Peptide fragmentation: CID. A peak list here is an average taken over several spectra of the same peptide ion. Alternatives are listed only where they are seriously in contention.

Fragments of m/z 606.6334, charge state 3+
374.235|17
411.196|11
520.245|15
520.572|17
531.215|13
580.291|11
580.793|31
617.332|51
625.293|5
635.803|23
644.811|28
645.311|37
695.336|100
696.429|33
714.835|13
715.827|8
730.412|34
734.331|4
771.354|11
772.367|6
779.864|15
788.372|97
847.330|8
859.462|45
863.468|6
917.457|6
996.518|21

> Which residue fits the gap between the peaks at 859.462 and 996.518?
The separation is 137.056, consistent with histidine (H) at residue mass 137.059.

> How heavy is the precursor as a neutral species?
Result 1816.878 Da; calc: (m/z − 1.00728) × 3.

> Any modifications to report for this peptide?
The answer is no.

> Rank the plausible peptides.
EIWTEYHELGWGGIK - 99%

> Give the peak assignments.
374.235 is y4, 411.196 is b3-H2O, 531.215 is internal TEYH, 580.291 is y10++, 617.332 is y6, 635.803 is y11-H2O++, 644.811 is y11++, 645.311 is y11++ 13C, 695.336 is y12++, 730.412 is y7, 788.372 is y13++, 859.462 is y8, 996.518 is y9

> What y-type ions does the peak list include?
y4, y6, y7, y8, y9, y10, y11, y12 and y13.

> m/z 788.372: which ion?
Peak at m/z 788.372, assigned y13++: the last 13 residues (WTEYHELGWGGIK), charge 2+.